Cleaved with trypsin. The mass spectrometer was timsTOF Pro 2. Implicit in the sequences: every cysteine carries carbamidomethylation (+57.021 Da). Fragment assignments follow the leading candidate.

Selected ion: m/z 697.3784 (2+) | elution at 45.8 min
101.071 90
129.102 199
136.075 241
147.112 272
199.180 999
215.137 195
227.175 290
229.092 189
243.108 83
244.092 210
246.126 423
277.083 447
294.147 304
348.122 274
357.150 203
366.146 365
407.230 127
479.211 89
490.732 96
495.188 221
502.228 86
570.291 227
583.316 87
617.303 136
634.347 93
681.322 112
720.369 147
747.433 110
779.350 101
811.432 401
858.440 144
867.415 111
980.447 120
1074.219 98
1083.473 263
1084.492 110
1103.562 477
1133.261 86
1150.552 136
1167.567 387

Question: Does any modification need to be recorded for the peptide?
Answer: Yes, namely oxidation on M10.

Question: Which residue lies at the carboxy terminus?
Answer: That is lysine (K).

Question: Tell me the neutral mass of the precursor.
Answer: Applying (m/z − 1.00728) × 2 yields 1392.742 Da.

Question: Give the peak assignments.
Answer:
m/z 199.180: a2
m/z 811.432: y6
m/z 1167.567: y9
m/z 294.147: y2
m/z 227.175: b2
m/z 147.112: y1
m/z 136.075: imm Y
m/z 570.291: y4
m/z 357.150: NNQ internal
m/z 129.102: y1-H2O
m/z 229.092: NN internal
m/z 1150.552: y9-NH3
m/z 407.230: y3
m/z 681.322: y5-NH3
m/z 747.433: y6-CH4SO
m/z 101.071: imm Q
m/z 583.316: b5
m/z 243.108: NQ internal

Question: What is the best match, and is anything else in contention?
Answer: LINNQIQYLM(ox)K
ID confidence: confident

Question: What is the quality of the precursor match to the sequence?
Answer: A theoretical m/z of 697.3790 puts the error at -0.9 ppm.

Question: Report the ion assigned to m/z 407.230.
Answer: m/z 407.230: y3, the last 3 residues (LMK), charge 1+.